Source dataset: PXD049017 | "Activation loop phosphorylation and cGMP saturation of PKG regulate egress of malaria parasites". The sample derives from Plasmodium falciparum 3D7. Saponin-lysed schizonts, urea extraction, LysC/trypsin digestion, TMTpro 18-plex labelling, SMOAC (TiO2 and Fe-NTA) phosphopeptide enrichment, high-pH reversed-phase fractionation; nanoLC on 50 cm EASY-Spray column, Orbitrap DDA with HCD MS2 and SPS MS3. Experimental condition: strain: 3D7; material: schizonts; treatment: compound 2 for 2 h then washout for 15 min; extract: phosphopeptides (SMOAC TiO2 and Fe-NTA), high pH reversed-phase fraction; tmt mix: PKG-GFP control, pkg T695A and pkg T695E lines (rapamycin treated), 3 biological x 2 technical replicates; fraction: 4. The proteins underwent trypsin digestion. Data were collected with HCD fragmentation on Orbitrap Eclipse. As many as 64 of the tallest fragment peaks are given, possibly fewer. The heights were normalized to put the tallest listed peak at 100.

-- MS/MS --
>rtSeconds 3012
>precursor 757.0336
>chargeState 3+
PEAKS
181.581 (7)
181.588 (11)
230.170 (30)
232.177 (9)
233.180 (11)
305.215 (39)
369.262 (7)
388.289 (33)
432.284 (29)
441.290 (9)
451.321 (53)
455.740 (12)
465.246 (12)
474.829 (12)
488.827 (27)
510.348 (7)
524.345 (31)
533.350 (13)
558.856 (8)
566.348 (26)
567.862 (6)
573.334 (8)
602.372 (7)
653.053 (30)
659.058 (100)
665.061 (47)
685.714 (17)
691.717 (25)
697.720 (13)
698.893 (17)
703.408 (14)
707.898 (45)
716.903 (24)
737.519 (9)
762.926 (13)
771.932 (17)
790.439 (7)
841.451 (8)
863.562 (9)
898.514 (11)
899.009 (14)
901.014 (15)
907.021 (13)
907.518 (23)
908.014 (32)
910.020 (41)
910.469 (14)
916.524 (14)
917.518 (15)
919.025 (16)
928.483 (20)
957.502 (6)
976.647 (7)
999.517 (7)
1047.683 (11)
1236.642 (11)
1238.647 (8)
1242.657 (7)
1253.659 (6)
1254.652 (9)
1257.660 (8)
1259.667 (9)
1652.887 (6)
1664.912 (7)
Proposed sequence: (+304.21)-K(+304.21)GS(+79.97)IAS(+79.97)S(+79.97)SHDK(+304.21) [55%] / (+304.21)-K(+304.21)GS(+79.97)IASS(+79.97)S(+79.97)HDK(+304.21) [40%]
Protein's organism: Plasmodium falciparum; Measured neutral mass: 2268.079 Da
Explained peaks for the first candidate:
305.215 → tag ion
369.262 → b1++
432.284 → b3-H3PO4++
451.321 → y1+
488.827 → b4-H3PO4++
524.345 → b5-H3PO4++
566.348 → y2+
573.334 → b5++
703.408 → y3+
737.519 → b1+
790.439 → y4+
863.562 → b3-H3PO4+
976.647 → b4-H3PO4+
1047.683 → b5-H3PO4+